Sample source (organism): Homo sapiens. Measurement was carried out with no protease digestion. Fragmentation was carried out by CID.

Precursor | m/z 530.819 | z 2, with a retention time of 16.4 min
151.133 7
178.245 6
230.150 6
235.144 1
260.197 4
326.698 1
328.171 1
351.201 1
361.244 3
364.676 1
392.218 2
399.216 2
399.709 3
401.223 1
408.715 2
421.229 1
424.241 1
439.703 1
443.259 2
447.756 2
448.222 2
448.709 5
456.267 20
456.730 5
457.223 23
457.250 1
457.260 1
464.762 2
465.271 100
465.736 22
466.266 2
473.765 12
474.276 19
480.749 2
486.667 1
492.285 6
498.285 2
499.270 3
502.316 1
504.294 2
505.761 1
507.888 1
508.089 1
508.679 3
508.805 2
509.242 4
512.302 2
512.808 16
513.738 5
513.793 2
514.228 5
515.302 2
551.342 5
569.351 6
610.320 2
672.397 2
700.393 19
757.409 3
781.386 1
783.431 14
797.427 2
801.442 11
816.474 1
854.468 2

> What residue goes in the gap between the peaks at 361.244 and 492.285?
The residue mass of methionine (M) is 131.040, which matches the gap of 131.041.

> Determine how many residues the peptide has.
Length: 9 residues.

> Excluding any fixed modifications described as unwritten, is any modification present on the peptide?
No, none.

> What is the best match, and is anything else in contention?
GRNKIMTKL
Confidence in the match: 99%
Other possibilities: none close

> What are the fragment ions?
internal-TK 230.15, y2 260.20, b3 328.17, y3 361.24, b7-H2O(2+) 392.22, b7(2+) 401.22, b4 456.27, b8(2+) 465.27, y4-H2O 474.28, y4 492.29, b5-H2O 551.34, b5 569.35, a6 672.40, b6 700.39, b7-H2O 783.43, b7 801.44

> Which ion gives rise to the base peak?
m/z 465.271 is b8(2+): the first 8 residues (GRNKIMTK), charge 2+.

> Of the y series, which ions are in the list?
y2, y3 and y4.

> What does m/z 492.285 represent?
m/z: 492.285 | Ion: y4 | Description: the last 4 residues (MTKL), charge 1+

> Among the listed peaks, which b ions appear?
b3, b4, b5, b6, b7 and b8.